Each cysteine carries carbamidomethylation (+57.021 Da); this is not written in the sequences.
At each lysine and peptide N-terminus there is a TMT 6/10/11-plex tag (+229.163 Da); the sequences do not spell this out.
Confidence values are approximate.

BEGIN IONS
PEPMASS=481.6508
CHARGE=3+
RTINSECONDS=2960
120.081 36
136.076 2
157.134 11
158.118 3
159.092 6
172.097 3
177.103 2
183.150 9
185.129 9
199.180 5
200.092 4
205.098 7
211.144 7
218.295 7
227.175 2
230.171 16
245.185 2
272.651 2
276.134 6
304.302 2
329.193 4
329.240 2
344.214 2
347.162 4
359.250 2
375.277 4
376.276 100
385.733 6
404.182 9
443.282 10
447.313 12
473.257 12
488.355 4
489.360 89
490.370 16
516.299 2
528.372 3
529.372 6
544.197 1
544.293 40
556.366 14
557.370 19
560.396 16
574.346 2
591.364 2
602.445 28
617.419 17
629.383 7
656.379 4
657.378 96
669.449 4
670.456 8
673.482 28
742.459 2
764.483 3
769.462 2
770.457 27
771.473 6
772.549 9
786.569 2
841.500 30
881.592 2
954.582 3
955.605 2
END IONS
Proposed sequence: NEALIALLK (99%)
Modifications: only the fixed ones | Elemental formula: C61[13C]8H121N13[15N]2O17 | Precursor mass error: +2.2 ppm | Intensity explained: 64% | Source protein: Plastin 1 (Pls1, A0A0G2QC04) | Residues: 247-255 | Taxon: Rattus norvegicus | Precursor neutral mass: 1441.931 Da
Ion assignments: y1+ (376.276), b4+ (657.378), y2+ (489.360), b3+ (544.293), b6+ (841.500), y3+ (602.445), y4+ (673.482), b5+ (770.457), whole tag (230.171), b2+ (473.257), AL-CO internal (157.134), AL internal (185.129), a4+ (629.383), LI-CO internal (199.180), b7+ (954.582), a3+ (516.299), y2++ (245.185), y5+ (786.569), b1+ (344.214), y1-NH3+ (359.250), LI internal (227.175)

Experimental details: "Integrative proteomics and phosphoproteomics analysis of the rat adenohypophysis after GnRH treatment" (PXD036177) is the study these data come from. Derived from Rattus norvegicus. Recorded for this sample: material: adenohypophysis; multiplexed conditions: negative control and GnRH (gonadorelin) treated. The digesting enzyme was trypsin. Measured on Q Exactive HF (HCD).